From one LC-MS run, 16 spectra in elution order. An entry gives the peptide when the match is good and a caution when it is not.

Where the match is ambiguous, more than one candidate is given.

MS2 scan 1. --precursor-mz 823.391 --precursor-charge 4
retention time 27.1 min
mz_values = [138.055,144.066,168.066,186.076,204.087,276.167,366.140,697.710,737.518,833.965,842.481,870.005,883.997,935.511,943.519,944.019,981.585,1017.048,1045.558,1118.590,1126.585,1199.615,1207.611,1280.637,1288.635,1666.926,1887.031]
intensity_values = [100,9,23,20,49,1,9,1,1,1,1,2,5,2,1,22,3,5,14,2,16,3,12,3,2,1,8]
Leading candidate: [TMTpro]-K[TMTpro]EDALN[Glycan:HexNAc4Hex4Fuc1]ETR
P(correct): 90%
Fragment assignments:
mz,ion
276.167,y2
737.518,b1
981.585,b3
138.055,HexNAc fragment oxonium
144.066,HexNAc fragment oxonium
168.066,HexNAc-2H2O oxonium
186.076,HexNAc-H2O oxonium
204.087,HexNAc oxonium
366.140,HexHexNAc oxonium
842.481,Y0^2
944.019,Y1^2
1017.048,Y1+Fuc^2
1045.558,Y2^2
1118.590,Y2+Fuc^2
1126.585,Y3^2
1207.611,Y4^2
1288.635,Y5^2
1887.031,Y1

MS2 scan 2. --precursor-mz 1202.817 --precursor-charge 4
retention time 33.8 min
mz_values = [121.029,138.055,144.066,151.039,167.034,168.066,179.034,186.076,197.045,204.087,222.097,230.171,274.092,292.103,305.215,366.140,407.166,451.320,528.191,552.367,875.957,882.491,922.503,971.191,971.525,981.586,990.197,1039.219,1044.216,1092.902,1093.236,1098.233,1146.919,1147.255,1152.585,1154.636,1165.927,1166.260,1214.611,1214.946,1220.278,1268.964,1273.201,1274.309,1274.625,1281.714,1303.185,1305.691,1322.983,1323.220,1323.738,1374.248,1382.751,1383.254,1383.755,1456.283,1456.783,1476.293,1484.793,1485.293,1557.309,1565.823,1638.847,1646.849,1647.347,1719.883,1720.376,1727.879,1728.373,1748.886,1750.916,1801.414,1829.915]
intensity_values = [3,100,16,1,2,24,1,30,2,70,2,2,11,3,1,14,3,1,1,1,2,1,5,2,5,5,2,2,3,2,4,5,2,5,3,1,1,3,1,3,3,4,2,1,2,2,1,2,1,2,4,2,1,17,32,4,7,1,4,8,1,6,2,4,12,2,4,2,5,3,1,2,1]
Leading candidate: [TMTpro]-K[TMTpro]EDALNETRESETK[TMTpro] plus an N-glycan near 2246 Da; its composition is open
P(correct): 90%
Fragment assignments:
mz,ion
451.320,y1
552.367,y2
1154.636,y7
981.586,b3
138.055,HexNAc fragment oxonium
144.066,HexNAc fragment oxonium
168.066,HexNAc-2H2O oxonium
186.076,HexNAc-H2O oxonium
204.087,HexNAc oxonium
274.092,NeuAc-H2O oxonium
292.103,NeuAc oxonium
366.140,HexHexNAc oxonium
528.191,Hex2HexNAc oxonium
922.503,Y1^3
990.197,Y2^3
1044.216,Y3^3
1098.233,Y4^3
1281.714,Y0^2
1383.254,Y1^2
1484.793,Y2^2
1565.823,Y3^2
1646.849,Y4^2
1727.879,Y5^2
305.215,intact tag
1383.755,Y1^2 isotope
1485.293,Y2^2 isotope
1647.347,Y4^2 isotope
1728.373,Y5^2 isotope

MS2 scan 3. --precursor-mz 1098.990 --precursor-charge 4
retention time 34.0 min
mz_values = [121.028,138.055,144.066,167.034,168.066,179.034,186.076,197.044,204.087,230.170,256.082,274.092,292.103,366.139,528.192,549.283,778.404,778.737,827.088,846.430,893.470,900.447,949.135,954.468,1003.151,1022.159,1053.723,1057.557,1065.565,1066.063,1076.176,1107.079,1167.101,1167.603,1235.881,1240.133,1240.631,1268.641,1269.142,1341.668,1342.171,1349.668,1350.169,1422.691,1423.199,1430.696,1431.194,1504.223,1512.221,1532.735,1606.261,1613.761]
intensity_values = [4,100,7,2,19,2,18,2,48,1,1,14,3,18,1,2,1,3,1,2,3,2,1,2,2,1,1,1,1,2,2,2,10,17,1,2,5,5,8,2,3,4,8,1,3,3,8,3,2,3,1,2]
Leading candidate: unknown

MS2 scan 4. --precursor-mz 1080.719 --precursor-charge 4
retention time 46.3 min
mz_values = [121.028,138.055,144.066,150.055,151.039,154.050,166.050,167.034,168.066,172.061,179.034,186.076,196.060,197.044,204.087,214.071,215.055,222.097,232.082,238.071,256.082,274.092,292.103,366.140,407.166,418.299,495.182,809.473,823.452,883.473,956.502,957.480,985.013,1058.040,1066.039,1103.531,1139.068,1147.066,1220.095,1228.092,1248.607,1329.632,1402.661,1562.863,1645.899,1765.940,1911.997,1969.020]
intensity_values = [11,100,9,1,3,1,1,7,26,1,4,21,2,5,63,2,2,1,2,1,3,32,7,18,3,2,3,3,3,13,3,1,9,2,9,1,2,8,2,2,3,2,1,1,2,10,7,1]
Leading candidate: [TMTpro]-LYLDHNN[Glycan:HexNAc6Hex5Fuc1NeuAc2]LTR
P(correct): 90%
Fragment assignments:
mz,ion
418.299,b1
809.473,b4
138.055,HexNAc fragment oxonium
144.066,HexNAc fragment oxonium
168.066,HexNAc-2H2O oxonium
186.076,HexNAc-H2O oxonium
204.087,HexNAc oxonium
274.092,NeuAc-H2O oxonium
292.103,NeuAc oxonium
366.140,HexHexNAc oxonium
883.473,Y1^2
956.502,Y1+Fuc^2
985.013,Y2^2
1058.040,Y2+Fuc^2
1066.039,Y3^2
1147.066,Y4^2
1228.092,Y5^2
1562.863,Y0
1765.940,Y1
1911.997,Y1+Fuc
1969.020,Y2

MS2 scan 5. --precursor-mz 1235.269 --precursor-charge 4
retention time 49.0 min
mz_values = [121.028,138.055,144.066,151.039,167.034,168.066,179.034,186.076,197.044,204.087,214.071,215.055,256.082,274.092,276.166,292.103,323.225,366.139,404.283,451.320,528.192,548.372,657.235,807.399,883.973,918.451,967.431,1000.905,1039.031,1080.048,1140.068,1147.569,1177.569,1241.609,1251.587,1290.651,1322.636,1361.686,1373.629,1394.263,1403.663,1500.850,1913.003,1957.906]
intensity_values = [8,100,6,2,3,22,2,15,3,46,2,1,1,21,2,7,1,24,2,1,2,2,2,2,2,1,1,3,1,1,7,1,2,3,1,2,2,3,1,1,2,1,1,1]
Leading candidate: [TMTpro]-VC[Carbamidomethyl]QDC[Carbamidomethyl]PLLAPLN[Glycan:HexNAc5Hex6NeuAc3]DTR selected as M+1
P(correct): 90%
Fragment assignments:
mz,ion
276.166,y2
404.283,b1
807.399,b4
967.431,b5
1177.569,b7
1290.651,b8
1361.686,b9
138.055,HexNAc fragment oxonium
144.066,HexNAc fragment oxonium
168.066,HexNAc-2H2O oxonium
186.076,HexNAc-H2O oxonium
204.087,HexNAc oxonium
274.092,NeuAc-H2O oxonium
292.103,NeuAc oxonium
366.139,HexHexNAc oxonium
528.192,Hex2HexNAc oxonium
657.235,HexHexNAcNeuAc oxonium
1140.068,Y1^2
1241.609,Y2^2
1322.636,Y3^2
1403.663,Y4^2

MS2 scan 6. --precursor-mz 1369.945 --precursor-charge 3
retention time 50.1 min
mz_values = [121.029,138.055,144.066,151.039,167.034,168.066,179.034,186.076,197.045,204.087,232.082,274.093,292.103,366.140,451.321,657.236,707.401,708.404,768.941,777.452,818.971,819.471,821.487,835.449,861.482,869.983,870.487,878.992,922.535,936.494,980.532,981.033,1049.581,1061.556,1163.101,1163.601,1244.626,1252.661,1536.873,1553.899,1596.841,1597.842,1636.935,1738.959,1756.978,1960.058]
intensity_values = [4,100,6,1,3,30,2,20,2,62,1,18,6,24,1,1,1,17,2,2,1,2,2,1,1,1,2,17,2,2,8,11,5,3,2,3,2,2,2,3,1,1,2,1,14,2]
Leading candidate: [TMTpro]-GGNVTLPC[Carbamidomethyl]K[TMTpro], glycosylated (about 2554 Da of glycan, composition uncertain)
P(correct): 90%
Fragment assignments:
mz,ion
451.321,y1
708.404,y3
821.487,y4
922.535,y5
138.055,HexNAc fragment oxonium
144.066,HexNAc fragment oxonium
168.066,HexNAc-2H2O oxonium
186.076,HexNAc-H2O oxonium
204.087,HexNAc oxonium
274.093,NeuAc-H2O oxonium
292.103,NeuAc oxonium
366.140,HexHexNAc oxonium
657.236,HexHexNAcNeuAc oxonium
777.452,Y0^2
878.992,Y1^2
980.532,Y2^2
1061.556,Y3^2
1553.899,Y0
1756.978,Y1
1960.058,Y2
981.033,Y2^2 isotope

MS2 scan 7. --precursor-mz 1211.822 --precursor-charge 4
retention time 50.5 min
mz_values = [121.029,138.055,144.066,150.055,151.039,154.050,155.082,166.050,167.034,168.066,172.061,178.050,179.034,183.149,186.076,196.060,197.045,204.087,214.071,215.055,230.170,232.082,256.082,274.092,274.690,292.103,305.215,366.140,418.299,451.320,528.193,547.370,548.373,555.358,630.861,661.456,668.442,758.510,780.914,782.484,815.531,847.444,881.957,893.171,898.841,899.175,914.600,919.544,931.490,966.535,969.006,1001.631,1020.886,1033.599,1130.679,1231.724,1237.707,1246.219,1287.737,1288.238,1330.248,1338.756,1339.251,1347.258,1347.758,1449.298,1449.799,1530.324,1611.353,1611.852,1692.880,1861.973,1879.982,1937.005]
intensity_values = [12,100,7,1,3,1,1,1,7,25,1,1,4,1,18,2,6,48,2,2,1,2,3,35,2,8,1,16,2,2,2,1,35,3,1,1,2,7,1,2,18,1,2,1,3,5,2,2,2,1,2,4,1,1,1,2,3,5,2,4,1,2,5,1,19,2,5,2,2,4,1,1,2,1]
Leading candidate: [TMTpro]-LHINHNNLTESVGPLPK[TMTpro], glycosylated (about 2353 Da of glycan, composition uncertain)
P(correct): 90%
Fragment assignments:
mz,ion
451.320,y1
548.373,y2
274.690,y2^2
661.456,y3
758.510,y4
815.531,y5
914.600,y6
1001.631,y7
1130.679,y8
1231.724,y9
418.299,b1
555.358,b2
668.442,b3
782.484,b4
919.544,b5
630.861,b8^2
780.914,b11-17^2
138.055,HexNAc fragment oxonium
144.066,HexNAc fragment oxonium
168.066,HexNAc-2H2O oxonium
186.076,HexNAc-H2O oxonium
204.087,HexNAc oxonium
366.140,HexHexNAc oxonium
528.193,Hex2HexNAc oxonium
898.841,Y1^3
966.535,Y2^3
1246.219,Y0^2
1347.758,Y1^2
1449.298,Y2^2
1530.324,Y3^2
1611.353,Y4^2
155.082,int(GP)
305.215,intact tag
899.175,Y1^3 isotope
1449.799,Y2^2 isotope
1611.852,Y4^2 isotope

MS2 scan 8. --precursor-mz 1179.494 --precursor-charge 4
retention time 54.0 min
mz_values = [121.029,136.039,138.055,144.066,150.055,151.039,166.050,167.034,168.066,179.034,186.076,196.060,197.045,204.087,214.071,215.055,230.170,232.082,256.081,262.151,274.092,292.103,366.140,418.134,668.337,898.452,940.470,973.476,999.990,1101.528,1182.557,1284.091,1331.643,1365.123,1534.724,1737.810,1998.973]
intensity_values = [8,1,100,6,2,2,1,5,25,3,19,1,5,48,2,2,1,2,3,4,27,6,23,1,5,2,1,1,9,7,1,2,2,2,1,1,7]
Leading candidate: [TMTpro]-FENQTGFPPPDSR carrying about 2919 Da of N-glycan of unsettled composition
P(correct): 90%
Fragment assignments:
mz,ion
262.151,y2
668.337,y6
973.476,y9
1101.528,y10
138.055,HexNAc fragment oxonium
144.066,HexNAc fragment oxonium
168.066,HexNAc-2H2O oxonium
186.076,HexNAc-H2O oxonium
204.087,HexNAc oxonium
274.092,NeuAc-H2O oxonium
292.103,NeuAc oxonium
366.140,HexHexNAc oxonium
898.452,Y0^2
999.990,Y1^2
1182.557,Y3^2
1998.973,Y1

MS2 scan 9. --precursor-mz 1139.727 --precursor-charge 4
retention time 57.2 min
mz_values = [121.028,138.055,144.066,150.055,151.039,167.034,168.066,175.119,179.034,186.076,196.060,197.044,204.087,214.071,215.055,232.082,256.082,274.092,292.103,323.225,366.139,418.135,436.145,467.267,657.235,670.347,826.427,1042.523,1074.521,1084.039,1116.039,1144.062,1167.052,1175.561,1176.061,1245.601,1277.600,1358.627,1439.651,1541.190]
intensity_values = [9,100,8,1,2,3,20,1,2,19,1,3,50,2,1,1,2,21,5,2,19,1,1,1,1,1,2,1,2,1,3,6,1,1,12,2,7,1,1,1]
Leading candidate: no reliable match

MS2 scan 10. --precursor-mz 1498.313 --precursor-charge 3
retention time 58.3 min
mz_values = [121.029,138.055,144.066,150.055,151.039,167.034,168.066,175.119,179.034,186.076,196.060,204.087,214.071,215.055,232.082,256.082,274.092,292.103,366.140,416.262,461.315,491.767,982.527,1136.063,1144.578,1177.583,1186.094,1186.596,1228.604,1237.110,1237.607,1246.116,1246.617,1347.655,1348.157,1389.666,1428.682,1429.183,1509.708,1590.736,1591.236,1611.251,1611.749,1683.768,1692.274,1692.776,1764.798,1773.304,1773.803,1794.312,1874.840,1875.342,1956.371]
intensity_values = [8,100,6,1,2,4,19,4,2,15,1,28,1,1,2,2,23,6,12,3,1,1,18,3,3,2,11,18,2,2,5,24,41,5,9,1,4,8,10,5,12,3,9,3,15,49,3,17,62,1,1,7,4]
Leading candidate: [TMTpro]-RGTFTDC[Carbamidomethyl]ALAN[Glycan:HexNAc4Hex5NeuAc2]MTEQIR
P(correct): 90%
Fragment assignments:
mz,ion
175.119,y1
416.262,y3
461.315,b1
982.527,b6
491.767,b6^2
138.055,HexNAc fragment oxonium
144.066,HexNAc fragment oxonium
168.066,HexNAc-2H2O oxonium
186.076,HexNAc-H2O oxonium
204.087,HexNAc oxonium
274.092,NeuAc-H2O oxonium
292.103,NeuAc oxonium
366.140,HexHexNAc oxonium
1144.578,Y0^2
1246.116,Y1^2
1347.655,Y2^2
1428.682,Y3^2
1509.708,Y4^2
1590.736,Y5^2
1246.617,Y1^2 isotope
1348.157,Y2^2 isotope
1429.183,Y3^2 isotope
1591.236,Y5^2 isotope

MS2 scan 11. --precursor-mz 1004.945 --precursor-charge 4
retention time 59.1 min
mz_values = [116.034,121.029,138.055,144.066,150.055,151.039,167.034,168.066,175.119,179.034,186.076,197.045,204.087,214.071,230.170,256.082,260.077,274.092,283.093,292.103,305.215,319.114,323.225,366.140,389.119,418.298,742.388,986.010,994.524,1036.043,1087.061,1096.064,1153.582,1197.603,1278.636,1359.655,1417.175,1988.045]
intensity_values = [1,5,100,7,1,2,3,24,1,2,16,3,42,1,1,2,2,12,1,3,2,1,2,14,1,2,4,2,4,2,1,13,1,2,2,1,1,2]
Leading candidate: [TMTpro]-LANLTQGEDQYYLR plus an N-glycan near 2029 Da; its composition is open
P(correct): 90%
Fragment assignments:
mz,ion
175.119,y1
742.388,y5
418.298,b1
138.055,HexNAc fragment oxonium
144.066,HexNAc fragment oxonium
168.066,HexNAc-2H2O oxonium
186.076,HexNAc-H2O oxonium
204.087,HexNAc oxonium
366.140,HexHexNAc oxonium
994.524,Y0^2
1096.064,Y1^2
1197.603,Y2^2
1278.636,Y3^2
1359.655,Y4^2
1988.045,Y0
305.215,intact tag

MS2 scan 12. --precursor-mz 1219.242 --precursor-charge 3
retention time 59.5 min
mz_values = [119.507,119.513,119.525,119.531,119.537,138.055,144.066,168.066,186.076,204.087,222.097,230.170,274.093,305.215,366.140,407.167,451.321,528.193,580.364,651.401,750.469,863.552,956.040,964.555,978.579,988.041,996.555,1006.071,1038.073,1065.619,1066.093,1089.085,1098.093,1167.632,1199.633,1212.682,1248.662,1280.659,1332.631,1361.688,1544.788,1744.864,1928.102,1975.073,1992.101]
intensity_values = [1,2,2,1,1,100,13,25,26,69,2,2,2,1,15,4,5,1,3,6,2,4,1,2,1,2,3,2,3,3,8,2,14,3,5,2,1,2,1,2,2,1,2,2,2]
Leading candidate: [TMTpro]-N[Glycan:HexNAc5Hex4]M[Oxidation]TLFSDLVAEK[TMTpro]
P(correct): 90%
Fragment assignments:
mz,ion
451.321,y1
580.364,y2
651.401,y3
750.469,y4
863.552,y5
978.579,y6
1065.619,y7
1212.682,y8
138.055,HexNAc fragment oxonium
144.066,HexNAc fragment oxonium
168.066,HexNAc-2H2O oxonium
186.076,HexNAc-H2O oxonium
204.087,HexNAc oxonium
366.140,HexHexNAc oxonium
528.193,Hex2HexNAc oxonium
996.555,Y0^2
1098.093,Y1^2
1199.633,Y2^2
1280.659,Y3^2
1361.688,Y4^2
1992.101,Y0
305.215,intact tag

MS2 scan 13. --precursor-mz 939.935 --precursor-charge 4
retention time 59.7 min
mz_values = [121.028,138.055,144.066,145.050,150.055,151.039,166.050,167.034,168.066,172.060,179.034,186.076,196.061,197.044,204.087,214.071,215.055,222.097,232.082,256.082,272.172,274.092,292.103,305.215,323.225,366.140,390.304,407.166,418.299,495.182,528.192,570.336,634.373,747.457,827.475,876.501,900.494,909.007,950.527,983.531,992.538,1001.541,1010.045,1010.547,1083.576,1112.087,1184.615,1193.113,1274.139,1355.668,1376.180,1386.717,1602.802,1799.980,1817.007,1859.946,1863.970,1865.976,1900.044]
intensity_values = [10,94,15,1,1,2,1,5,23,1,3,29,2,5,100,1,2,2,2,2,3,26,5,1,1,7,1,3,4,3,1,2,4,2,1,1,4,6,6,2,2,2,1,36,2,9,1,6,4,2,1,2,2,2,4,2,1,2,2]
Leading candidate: [TMTpro]-ITDIEN[Glycan:HexNAc5Hex3Fuc1NeuAc1]GSLANIPR selected as M+1
P(correct): 90%
Fragment assignments:
mz,ion
272.172,y2
570.336,y5
827.475,y8
418.299,b1
634.373,b3
747.457,b4
876.501,b5
390.304,a1
138.055,HexNAc fragment oxonium
144.066,HexNAc fragment oxonium
168.066,HexNAc-2H2O oxonium
186.076,HexNAc-H2O oxonium
204.087,HexNAc oxonium
274.092,NeuAc-H2O oxonium
292.103,NeuAc oxonium
366.140,HexHexNAc oxonium
528.192,Hex2HexNAc oxonium
909.007,Y0^2
1010.547,Y1^2
1083.576,Y1+Fuc^2
1112.087,Y2^2
1193.113,Y3^2
1274.139,Y4^2
1817.007,Y0
305.215,intact tag

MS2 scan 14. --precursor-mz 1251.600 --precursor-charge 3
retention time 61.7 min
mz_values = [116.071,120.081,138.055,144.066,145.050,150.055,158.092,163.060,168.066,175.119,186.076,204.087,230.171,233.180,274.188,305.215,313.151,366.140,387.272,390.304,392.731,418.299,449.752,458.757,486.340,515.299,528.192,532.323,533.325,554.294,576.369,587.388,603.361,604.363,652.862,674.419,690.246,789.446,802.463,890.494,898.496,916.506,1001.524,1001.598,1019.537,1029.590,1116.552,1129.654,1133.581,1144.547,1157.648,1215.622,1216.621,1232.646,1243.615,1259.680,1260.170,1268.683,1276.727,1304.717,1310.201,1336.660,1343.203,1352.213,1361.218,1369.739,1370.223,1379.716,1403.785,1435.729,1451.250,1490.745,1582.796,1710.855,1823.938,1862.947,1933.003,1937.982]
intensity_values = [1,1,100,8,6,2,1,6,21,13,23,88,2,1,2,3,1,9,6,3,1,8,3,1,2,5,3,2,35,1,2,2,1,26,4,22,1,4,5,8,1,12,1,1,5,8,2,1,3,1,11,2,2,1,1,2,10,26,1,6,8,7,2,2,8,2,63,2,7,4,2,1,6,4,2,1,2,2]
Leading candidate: [TMTpro]-LDAPTNLQFVN[Glycan:HexNAc2Hex5]ETDSTVLVR
P(correct): 90%
Fragment assignments:
mz,ion
175.119,y1
274.188,y2
387.272,y3
486.340,y4
587.388,y5
674.419,y6
789.446,y7
890.494,y8
1019.537,y9
1133.581,y10
1232.646,y11
1379.716,y12
1933.003,y17
418.299,b1
533.325,b2
604.363,b3
802.463,b5
916.506,b6
1029.590,b7
1157.648,b8
1304.717,b9
1403.785,b10
1862.947,b14
158.092,y1-17
1001.524,y9-18
1116.552,y10-17
1215.622,y11-17
1490.745,y13-17
898.496,b6-18
390.304,a1
576.369,a3
1001.598,a7
1129.654,a8
1276.727,a9
138.055,HexNAc fragment oxonium
144.066,HexNAc fragment oxonium
168.066,HexNAc-2H2O oxonium
186.076,HexNAc-H2O oxonium
204.087,HexNAc oxonium
366.140,HexHexNAc oxonium
528.192,Hex2HexNAc oxonium
1268.683,Y0^2
1370.223,Y1^2
313.151,int(PTN)
554.294,int(PTNLQ)
120.081,imm(F)
305.215,intact tag

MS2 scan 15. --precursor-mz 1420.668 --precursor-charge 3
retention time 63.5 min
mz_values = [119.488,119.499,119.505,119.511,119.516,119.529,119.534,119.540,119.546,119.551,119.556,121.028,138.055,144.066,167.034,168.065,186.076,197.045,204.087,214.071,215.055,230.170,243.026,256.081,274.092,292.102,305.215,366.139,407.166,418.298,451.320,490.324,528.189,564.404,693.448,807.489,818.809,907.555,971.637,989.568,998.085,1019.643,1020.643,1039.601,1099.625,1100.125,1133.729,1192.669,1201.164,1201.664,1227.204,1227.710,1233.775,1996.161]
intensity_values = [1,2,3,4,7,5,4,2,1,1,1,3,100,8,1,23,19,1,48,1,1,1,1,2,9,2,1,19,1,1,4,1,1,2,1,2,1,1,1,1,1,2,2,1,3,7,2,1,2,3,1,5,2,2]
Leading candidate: [TMTpro]-EVNDTLLVNELK[TMTpro], glycosylated (about 2264 Da of glycan, composition uncertain), taking the precursor as the M+1 isotope peak
P(correct): 90%
Fragment assignments:
mz,ion
451.320,y1
564.404,y2
693.448,y3
807.489,y4
1019.643,y6
1233.775,y8
138.055,HexNAc fragment oxonium
144.066,HexNAc fragment oxonium
168.065,HexNAc-2H2O oxonium
186.076,HexNAc-H2O oxonium
204.087,HexNAc oxonium
366.139,HexHexNAc oxonium
528.189,Hex2HexNAc oxonium
998.085,Y0^2
1099.625,Y1^2
1201.164,Y2^2
305.215,intact tag
1020.643,y6 isotope
1100.125,Y1^2 isotope
1201.664,Y2^2 isotope

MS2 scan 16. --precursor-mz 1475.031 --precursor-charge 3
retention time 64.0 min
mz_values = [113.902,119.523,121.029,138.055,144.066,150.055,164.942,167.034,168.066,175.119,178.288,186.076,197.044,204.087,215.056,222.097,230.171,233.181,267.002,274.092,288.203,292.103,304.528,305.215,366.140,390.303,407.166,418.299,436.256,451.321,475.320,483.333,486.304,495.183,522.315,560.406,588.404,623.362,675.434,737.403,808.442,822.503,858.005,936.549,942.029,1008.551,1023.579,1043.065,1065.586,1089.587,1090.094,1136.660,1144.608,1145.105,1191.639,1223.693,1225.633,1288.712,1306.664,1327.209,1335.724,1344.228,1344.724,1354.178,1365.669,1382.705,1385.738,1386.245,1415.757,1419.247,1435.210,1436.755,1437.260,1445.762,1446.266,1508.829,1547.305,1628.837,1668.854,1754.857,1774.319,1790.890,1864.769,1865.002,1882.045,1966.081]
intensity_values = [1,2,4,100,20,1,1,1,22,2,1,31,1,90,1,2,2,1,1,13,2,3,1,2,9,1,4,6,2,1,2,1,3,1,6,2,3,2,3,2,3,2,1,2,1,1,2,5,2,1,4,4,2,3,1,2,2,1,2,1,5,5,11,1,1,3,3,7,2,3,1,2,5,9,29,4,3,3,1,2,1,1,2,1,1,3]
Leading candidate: [TMTpro]-LGLSFNSISAVDNGSLANTPHLR carrying about 1736 Da of N-glycan of unsettled composition
P(correct): 90%
Fragment assignments:
mz,ion
175.119,y1
288.203,y2
522.315,y4
623.362,y5
737.403,y6
808.442,y7
1008.551,y9
1065.586,y10
418.299,b1
475.320,b2
588.404,b3
675.434,b4
822.503,b5
936.549,b6
1023.579,b7
1136.660,b8
1223.693,b9
1508.829,b12
390.303,a1
560.406,a3
138.055,HexNAc fragment oxonium
144.066,HexNAc fragment oxonium
168.066,HexNAc-2H2O oxonium
186.076,HexNAc-H2O oxonium
204.087,HexNAc oxonium
274.092,NeuAc-H2O oxonium
292.103,NeuAc oxonium
366.140,HexHexNAc oxonium
1344.228,Y0^2
1445.762,Y1^2
1547.305,Y2^2
305.215,intact tag
1344.724,Y0^2 isotope
1446.266,Y1^2 isotope

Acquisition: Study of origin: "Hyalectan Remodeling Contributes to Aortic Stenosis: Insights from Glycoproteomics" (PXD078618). Taxonomy: Homo sapiens. Glycoproteomic profiling of human aortic valve leaflets to study extracellular matrix and proteoglycan (hyalectan) remodeling in calcific aortic valve disease. Control valves from transplant donors were compared with noncalcified and calcified regions of diseased valves, multiplexed by TMTpro labelling with a pooled reference channel. The sample: material: aortic valve leaflet; extract: guanidine HCl extract, glycopeptide enriched (HILIC-Z); multiplexed groups: control valve, noncalcified and calcified regions of diseased valve, pooled reference. The protein sample was treated with trypsin for digestion. Spectra were recorded on Orbitrap Ascend using HCD fragmentation.